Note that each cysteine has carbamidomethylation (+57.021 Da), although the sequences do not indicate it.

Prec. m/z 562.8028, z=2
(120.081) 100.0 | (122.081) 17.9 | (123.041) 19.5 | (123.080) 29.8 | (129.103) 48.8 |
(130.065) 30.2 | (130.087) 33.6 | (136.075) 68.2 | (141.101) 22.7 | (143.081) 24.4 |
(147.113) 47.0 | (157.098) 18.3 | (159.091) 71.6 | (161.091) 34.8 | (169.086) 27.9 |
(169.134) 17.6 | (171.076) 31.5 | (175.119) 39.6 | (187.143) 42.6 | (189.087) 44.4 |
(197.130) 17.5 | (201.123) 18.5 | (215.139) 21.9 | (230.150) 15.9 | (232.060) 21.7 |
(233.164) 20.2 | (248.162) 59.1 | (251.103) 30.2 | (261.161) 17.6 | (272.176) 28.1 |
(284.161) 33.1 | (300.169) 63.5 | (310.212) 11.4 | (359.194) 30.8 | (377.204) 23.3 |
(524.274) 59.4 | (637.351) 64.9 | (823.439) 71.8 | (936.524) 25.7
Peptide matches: {"STLWLFETK": "99%"}
Chemical formula: C54H81N11O15 | Precursor mass error: -0.3 ppm | Backbone bonds with an ion: 7 of 8 | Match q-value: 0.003 | Organism: Rattus norvegicus | Measured neutral mass: 1123.591 Da
Interpreted peaks:
120.08 immonium F
129.10 y1-18
130.09 y1-17
147.11 y1
159.09 immonium W
161.09 a2
171.08 b2-18
187.14 int. TL-28
189.09 b2
197.13 int. TL-18
215.14 int. TL
230.15 y2-18
233.16 int. LF-28
248.16 y2
261.16 int. LF
272.18 int. LW-28
284.16 b3-18
300.17 int. LW
359.19 y3-18
377.20 y3
524.27 y4
637.35 y5
823.44 y6
936.52 y7

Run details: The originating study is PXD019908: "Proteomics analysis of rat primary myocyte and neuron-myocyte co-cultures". Sample origin: Rattus norvegicus. Sample details: material: neonatal cardiomyocyte and sympathetic neuron co-culture cells; treatment: co-culture with sympathetic stellate neurons. Proteins were proteolysed with trypsin. Note that the instrument was Q Exactive.